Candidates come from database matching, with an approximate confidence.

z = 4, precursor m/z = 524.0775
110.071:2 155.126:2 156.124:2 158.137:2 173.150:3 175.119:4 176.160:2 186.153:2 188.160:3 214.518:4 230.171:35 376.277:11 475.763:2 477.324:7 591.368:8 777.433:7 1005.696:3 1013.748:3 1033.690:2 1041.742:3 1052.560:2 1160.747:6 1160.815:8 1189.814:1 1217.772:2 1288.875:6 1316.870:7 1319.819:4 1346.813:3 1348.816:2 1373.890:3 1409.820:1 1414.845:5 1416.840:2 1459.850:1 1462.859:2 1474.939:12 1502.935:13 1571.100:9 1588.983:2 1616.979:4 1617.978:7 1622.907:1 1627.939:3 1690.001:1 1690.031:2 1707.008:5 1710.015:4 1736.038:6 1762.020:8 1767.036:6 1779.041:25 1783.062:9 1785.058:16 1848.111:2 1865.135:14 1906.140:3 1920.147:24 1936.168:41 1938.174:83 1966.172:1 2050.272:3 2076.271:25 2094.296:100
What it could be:
1. [TMT6plex]-PK[TMT6plex]K[TMT6plex]FQGENTK[TMT6plex] (0.90)
Modified residues: a TMT 6/10/11-plex tag on the N-terminus, a TMT 6/10/11-plex tag on K2, a TMT 6/10/11-plex tag on K3 and a TMT 6/10/11-plex tag on K10
Theoretical neutral mass: 2092.2816 Da
Mass error: -0.3 ppm
Order not shown by the fragments: P1-K2, F4-Q5
Fragment ions: 230.171 -> tag ion, 376.277 -> y1, 477.324 -> y2, 591.368 -> y3, 777.433 -> y5, 1013.748 -> a3, 1041.742 -> b3, 1052.560 -> y7, 1288.875 -> a5, 1316.870 -> b5, 1373.890 -> b6, 1409.820 -> y8, 1474.939 -> a7, 1502.935 -> b7, 1588.983 -> a8, 1616.979 -> b8

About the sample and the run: The sample was prepared from Homo sapiens. Sample details: strain: iPSC line with NKX2-1 GFP and SFTPC tdTomato reporters; material: iPSC-derived alveolar epithelial type 2 cells; genotype: doxycycline-inducible KRAS G12D in AAVS1; extract: whole proteome; tmt mix: doxycycline vs vehicle. The proteins underwent trypsin digestion. Instrument used: Q Exactive HF-X. Charge deconvolution was applied to those fragments whose charge was readable.